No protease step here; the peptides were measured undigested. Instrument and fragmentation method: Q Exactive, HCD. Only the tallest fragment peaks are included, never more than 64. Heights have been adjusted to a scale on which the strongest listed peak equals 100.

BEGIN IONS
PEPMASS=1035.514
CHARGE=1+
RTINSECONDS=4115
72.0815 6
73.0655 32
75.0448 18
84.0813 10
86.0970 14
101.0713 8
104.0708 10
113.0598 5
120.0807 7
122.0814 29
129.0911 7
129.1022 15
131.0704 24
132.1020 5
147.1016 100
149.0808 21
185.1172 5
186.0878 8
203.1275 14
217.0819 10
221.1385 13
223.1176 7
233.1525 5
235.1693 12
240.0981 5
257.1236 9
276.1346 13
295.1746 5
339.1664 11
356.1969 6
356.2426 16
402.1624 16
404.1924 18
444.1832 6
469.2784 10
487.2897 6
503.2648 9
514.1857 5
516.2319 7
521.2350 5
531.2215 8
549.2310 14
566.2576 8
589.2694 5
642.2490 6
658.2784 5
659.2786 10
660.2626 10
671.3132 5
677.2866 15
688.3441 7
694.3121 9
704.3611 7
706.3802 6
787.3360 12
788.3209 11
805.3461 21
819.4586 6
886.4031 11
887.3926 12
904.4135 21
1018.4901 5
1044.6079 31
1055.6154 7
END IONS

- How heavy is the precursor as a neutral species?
  With 1.00728 as the proton mass, (m/z − 1.00728) × 1 = 1034.507 Da.

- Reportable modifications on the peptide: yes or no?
  No, none to report.

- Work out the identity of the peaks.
  132.1020 = y1, 487.2897 = y4, 217.0819 = b2, 402.1624 = b4, 549.2310 = b5, 677.2866 = b6, 805.3461 = b7, 904.4135 = b8, 469.2784 = y4-H2O, 531.2215 = b5-H2O, 659.2786 = b6-H2O, 660.2626 = b6-NH3, 787.3360 = b7-H2O, 788.3209 = b7-NH3, 886.4031 = b8-H2O, 887.3926 = b8-NH3, 521.2350 = a5, 1018.4901 = precursor-NH3, 404.1924 = QFQ internal, 503.2648 = FQQV internal, 72.0815 = imm(V), 86.0970 = imm(L/I), 101.0713 = imm(Q), 120.0807 = imm(F)

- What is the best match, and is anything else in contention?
  SEGQFQQVL
Match probability: 0.99

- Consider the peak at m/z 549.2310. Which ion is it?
  mz=549.2310; ion=b5; description=the first 5 residues (SEGQF), charge 1+

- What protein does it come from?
  Protein argonaute-2 (AGO2, Q9UKV8), residues 672 to 680.

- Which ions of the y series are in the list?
  y1 and y4.